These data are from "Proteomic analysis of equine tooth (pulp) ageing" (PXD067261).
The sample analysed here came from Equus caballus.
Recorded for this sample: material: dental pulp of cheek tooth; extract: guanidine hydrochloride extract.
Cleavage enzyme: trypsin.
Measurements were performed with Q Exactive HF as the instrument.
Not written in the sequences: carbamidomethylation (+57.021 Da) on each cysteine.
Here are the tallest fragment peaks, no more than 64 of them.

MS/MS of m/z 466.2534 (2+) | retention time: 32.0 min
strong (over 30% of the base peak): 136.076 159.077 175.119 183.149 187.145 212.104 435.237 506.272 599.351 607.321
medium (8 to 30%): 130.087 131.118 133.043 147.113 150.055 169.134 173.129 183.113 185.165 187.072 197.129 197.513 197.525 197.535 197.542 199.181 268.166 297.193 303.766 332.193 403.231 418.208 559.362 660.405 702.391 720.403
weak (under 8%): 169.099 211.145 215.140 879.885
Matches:
#1 GGPLTAPYR [confident]
Explained intensity: 58%; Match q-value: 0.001; Neutral mass: 930.492 Da; Stretches of unproven order: G1-P3, P7-Y8
Marked peaks: 136.076: Imm-Y; 169.099: int(AP); 175.119: y1; 183.149: int(PL-CO); 187.145: int(LT-CO); 197.129: int(LT-H2O); 211.145: int(PL); 212.104: b3; 215.140: int(LT); 268.166: int(GPL); 418.208: y3-NH3; 435.237: y3; 506.272: y4; 607.321: y5; 702.391: y6-H2O; 720.403: y6